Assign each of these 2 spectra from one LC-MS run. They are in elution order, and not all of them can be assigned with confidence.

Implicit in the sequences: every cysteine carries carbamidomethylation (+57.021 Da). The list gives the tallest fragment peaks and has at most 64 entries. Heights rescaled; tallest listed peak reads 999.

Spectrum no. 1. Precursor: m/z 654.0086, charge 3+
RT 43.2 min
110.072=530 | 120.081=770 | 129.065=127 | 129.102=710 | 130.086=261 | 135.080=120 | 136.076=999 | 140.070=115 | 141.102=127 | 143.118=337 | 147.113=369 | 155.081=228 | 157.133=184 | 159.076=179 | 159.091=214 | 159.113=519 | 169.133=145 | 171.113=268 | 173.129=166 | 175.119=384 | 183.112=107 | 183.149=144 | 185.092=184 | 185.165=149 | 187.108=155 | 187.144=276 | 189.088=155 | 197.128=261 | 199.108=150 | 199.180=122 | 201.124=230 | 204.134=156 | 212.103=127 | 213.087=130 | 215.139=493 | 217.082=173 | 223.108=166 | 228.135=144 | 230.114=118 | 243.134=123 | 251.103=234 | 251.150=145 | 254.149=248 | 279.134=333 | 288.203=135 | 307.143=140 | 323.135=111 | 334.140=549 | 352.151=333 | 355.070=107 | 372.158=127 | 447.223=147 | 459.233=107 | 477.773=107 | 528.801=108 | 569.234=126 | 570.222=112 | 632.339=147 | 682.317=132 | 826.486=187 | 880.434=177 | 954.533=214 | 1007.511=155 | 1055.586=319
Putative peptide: not identified

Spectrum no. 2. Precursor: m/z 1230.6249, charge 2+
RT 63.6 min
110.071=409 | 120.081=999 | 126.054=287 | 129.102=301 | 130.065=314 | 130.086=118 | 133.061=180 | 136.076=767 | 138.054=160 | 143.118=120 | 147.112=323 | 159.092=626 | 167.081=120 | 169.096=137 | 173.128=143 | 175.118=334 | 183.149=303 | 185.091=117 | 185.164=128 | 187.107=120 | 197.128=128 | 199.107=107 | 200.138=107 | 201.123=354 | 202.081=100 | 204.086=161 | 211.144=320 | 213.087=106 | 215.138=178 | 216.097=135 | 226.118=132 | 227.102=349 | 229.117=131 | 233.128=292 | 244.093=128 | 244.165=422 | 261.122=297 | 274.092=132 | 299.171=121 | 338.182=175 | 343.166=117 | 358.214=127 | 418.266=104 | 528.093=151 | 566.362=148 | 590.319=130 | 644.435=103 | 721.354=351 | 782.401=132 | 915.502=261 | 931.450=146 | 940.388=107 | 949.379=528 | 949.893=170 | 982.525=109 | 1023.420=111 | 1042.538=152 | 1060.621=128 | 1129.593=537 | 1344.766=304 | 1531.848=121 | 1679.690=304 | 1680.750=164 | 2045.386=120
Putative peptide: no reliable match

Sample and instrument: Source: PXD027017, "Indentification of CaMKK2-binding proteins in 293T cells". The specimen is from Homo sapiens. The sample: strain: HEK293T; material: cells; genotype: overexpression of Flag-CaMKK2; treatment: pull-down with bait Flag-CaMKK2; extract: anti-Flag immunoprecipitate. Enzymatic digestion was performed using trypsin. The mass spectrometer used was Q Exactive, with HCD as the fragmentation method.